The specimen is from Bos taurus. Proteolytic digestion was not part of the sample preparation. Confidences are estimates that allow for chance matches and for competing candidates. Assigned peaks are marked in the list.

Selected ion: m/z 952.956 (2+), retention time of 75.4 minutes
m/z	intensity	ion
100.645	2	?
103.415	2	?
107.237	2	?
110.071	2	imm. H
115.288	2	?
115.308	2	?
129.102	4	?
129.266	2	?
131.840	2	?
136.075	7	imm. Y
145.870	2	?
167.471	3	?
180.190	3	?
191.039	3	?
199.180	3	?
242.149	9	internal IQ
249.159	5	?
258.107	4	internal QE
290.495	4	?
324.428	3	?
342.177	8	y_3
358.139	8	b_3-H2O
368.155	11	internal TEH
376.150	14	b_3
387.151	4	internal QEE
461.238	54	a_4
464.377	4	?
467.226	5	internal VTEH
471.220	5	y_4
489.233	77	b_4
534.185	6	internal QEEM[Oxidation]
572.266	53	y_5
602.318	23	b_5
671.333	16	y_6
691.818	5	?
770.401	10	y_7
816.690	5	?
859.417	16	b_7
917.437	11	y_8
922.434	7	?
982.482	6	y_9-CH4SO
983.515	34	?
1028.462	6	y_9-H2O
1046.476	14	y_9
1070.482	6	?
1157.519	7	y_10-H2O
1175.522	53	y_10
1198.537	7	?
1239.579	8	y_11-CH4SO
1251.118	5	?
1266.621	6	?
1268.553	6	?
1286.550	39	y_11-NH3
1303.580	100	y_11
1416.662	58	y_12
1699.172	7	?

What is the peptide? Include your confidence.
[Gln->pyro-Glu]-QTYIIQEEM[Oxidation]VVTEHVS (confidence 99%)

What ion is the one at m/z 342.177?
mz=342.177; ion=y_3; description=the last 3 residues (HVS), charge 1+

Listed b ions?
b3, b4, b5 and b7.